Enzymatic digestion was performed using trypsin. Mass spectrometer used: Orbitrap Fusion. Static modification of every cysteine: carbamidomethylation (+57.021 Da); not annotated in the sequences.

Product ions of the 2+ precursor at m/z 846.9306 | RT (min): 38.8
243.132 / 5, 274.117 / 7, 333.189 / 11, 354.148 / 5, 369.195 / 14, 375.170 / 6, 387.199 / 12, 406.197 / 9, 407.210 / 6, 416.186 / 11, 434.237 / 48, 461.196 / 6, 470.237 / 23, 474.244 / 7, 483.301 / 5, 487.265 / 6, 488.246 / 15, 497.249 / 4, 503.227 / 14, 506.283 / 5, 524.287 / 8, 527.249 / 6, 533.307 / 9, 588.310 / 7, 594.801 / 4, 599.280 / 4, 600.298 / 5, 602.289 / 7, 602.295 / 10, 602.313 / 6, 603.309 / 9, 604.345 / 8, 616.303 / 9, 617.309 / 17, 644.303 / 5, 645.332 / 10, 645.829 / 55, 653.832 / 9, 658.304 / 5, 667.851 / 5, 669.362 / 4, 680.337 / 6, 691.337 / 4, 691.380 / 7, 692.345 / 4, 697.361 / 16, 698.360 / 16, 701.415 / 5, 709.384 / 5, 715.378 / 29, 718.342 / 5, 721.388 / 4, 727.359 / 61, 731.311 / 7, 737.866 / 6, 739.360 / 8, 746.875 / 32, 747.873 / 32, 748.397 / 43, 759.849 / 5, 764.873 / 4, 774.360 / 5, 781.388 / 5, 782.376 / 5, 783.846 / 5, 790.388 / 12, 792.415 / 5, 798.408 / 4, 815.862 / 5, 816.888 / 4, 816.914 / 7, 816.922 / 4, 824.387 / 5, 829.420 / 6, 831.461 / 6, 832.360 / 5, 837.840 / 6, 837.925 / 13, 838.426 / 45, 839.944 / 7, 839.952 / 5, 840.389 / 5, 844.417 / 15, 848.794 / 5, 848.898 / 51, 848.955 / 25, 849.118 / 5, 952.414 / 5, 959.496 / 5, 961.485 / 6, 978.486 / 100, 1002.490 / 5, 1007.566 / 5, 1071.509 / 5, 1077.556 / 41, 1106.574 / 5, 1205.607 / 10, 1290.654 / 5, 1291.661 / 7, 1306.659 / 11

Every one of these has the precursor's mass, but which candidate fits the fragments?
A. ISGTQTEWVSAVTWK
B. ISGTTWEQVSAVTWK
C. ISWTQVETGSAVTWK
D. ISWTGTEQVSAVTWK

Selected: C, ISWTQVETGSAVTWK.

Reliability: 99%
Peaks accounted for: y9 = 978.49; y3 = 434.24; precursor-NH3²⁺ = 838.43; y7 = 748.40; y10 = 1077.56; y13²⁺ = 746.88; b6 = 715.38; b4-H2O = 470.24; b6-NH3 = 698.36; b6-H2O = 697.36; b4 = 488.25; b7 = 844.42; b3-H2O = 369.20; internal SWTQ = 503.23; precursor-H2O²⁺ = 837.93; b3 = 387.20; y14²⁺ = 790.39; y2 = 333.19; y12 = 1306.66; y12-NH3²⁺ = 645.33; y11 = 1205.61; y12²⁺ = 653.83; b5 = 616.30; y4 = 533.31; y11²⁺ = 603.31; y5 = 604.35; a5 = 588.31; y6 = 691.38; internal SW = 274.12; y13-H2O²⁺ = 737.87; b9 = 1002.49; y14-H2O²⁺ = 781.39; b10-H2O = 1071.51; b5-NH3 = 599.28; y11-NH3²⁺ = 594.80